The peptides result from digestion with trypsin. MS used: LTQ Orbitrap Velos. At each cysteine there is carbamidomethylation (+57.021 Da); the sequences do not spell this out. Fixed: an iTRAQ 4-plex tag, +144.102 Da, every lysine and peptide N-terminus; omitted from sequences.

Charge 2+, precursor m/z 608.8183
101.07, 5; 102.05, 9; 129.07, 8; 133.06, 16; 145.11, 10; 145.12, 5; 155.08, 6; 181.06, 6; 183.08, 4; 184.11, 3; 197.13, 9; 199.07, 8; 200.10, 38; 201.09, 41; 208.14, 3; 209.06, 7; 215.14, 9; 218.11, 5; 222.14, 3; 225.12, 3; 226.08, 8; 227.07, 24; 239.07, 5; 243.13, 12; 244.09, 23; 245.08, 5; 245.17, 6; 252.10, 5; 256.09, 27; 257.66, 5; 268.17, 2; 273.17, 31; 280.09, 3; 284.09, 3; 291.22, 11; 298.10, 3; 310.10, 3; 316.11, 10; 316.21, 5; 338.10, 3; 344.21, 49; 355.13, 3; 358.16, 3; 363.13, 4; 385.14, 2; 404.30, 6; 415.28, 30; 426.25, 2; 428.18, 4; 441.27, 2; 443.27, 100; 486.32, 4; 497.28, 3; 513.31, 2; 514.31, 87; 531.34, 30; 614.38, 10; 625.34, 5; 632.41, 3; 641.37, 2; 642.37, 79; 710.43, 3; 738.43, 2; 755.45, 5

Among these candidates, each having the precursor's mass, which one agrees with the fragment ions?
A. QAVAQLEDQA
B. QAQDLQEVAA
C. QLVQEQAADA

The answer is A, QAVAQLEDQA. Matched ions (b and y): 7 for A, 2 for B and 1 for C.

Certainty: 99%
Peak assignments:
101.07,imm Q
102.05,imm E
200.10,y2-H2O
201.09,y2-NH3
215.14,int LE-CO
218.11,y2
225.12,int LE-H2O
227.07,int ED-H2O
243.13,int LE
244.09,int DQ
245.08,int ED
245.17,a1
273.17,b1
316.11,y3-NH3
316.21,a2
344.21,b2
358.16,int LED
415.28,a3
426.25,b3-NH3
443.27,b3
486.32,a4
497.28,b4-NH3
514.31,b4
614.38,a5
625.34,b5-NH3
642.37,b5
738.43,b6-NH3
755.45,b6